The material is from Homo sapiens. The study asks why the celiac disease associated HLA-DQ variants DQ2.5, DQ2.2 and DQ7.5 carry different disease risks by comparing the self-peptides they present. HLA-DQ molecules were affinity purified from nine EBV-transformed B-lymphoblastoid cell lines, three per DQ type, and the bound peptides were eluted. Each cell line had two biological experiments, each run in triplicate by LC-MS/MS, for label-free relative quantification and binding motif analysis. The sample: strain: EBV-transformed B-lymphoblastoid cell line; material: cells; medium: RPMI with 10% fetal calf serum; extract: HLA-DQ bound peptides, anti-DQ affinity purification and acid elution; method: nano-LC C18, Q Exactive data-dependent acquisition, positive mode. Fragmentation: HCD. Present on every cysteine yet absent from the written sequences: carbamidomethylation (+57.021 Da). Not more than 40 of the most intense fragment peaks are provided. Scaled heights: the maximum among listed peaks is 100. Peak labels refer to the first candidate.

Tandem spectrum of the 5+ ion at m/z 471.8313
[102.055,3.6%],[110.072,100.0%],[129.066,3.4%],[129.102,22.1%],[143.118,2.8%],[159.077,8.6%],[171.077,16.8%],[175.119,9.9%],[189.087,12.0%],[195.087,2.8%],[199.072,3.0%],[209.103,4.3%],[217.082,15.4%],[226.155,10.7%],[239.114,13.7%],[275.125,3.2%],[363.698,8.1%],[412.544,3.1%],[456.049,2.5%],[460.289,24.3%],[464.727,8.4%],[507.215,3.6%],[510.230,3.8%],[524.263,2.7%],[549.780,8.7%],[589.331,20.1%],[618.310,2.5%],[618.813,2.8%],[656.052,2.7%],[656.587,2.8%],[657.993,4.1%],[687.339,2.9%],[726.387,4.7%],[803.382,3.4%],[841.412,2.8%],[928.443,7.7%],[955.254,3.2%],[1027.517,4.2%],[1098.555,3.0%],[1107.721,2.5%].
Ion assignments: [(175.119, "y1"), (460.289, "y4"), (589.331, "y5"), (726.387, "y6"), (363.698, "y6 2+"), (841.412, "y7"), (928.443, "y8"), (464.727, "y8 2+"), (1027.517, "y9"), (1098.555, "y10"), (549.780, "y10 2+"), (618.310, "y11 2+"), (412.544, "y11 3+"), (217.082, "b2"), (199.072, "b2-H2O"), (189.087, "a2"), (209.103, "int HA"), (226.155, "int PK"), (239.114, "int TH"), (275.125, "int HH"), (507.215, "int HMTH"), (102.055, "immonium E"), (110.072, "immonium H"), (618.813, "y11 2+ isotope")]
Ranked matches:
- TDAPKTHMTHHAVSDHEATLR (prob. 99%)
Mods: none
Formula: C98H155N33O33S
Theoretical neutral mass: 2354.1186 Da
Cleavages seen: 10 of 20
Neutral mass: 2354.120 Da